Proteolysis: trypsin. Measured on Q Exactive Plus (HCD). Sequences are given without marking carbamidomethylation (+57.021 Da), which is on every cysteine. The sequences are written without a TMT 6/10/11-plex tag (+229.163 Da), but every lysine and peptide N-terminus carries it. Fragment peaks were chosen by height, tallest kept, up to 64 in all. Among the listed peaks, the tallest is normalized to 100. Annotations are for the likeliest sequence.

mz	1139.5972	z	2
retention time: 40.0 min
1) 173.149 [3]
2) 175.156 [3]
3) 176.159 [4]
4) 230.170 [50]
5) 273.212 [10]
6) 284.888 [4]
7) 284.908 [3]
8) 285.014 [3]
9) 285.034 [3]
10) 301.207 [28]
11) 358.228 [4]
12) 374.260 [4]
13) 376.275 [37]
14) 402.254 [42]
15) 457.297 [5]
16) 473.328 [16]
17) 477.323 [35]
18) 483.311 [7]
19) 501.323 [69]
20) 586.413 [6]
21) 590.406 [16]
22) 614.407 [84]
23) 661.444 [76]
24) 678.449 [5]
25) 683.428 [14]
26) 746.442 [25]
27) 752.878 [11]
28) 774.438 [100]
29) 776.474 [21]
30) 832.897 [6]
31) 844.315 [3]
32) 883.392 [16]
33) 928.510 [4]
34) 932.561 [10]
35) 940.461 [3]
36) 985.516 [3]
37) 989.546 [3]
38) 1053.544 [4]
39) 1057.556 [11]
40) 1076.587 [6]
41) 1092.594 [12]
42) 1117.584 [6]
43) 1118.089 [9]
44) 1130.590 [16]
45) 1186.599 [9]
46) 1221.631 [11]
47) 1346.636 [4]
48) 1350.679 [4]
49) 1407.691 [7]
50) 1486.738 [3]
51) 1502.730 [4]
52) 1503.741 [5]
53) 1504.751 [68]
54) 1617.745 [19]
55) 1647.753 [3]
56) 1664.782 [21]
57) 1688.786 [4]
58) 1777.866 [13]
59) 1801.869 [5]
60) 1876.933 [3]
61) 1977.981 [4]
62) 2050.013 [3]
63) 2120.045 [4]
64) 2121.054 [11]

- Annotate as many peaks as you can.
  intact tag (230.170), a1 (273.212), b1 (301.207), a2 (374.260), y1 (376.275), b2 (402.254), a3 (473.328), y2 (477.323), b3-H2O (483.311), b3 (501.323), a4 (586.413), y3 (590.406), b4 (614.407), y4 (661.444), a5 (746.442), y12++ (752.878), b5 (774.438), y5 (776.474), y13++ (832.897), b7 (928.510), y7 (932.561), b8 (1057.556), y8 (1092.594), prec-H2O++ (1130.590), b9 (1186.599), y9 (1221.631), b10 (1346.636), y10 (1350.679), y11 (1407.691), y12-H2O (1486.738), b12 (1502.730), b12 isotope (1503.741), y12 (1504.751), b13 (1617.745), y13-NH3 (1647.753), y13 (1664.782), b14 (1688.786), y14 (1777.866), b15 (1801.869), y15 (1876.933), y16 (1977.981)

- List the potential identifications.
  ATVLCPGEECGVDALTK
Probability correct: 99%

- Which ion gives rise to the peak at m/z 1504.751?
  The signal at m/z 1504.751 corresponds to y12, namely the last 12 residues (PGEECGVDALTK), charge 1+.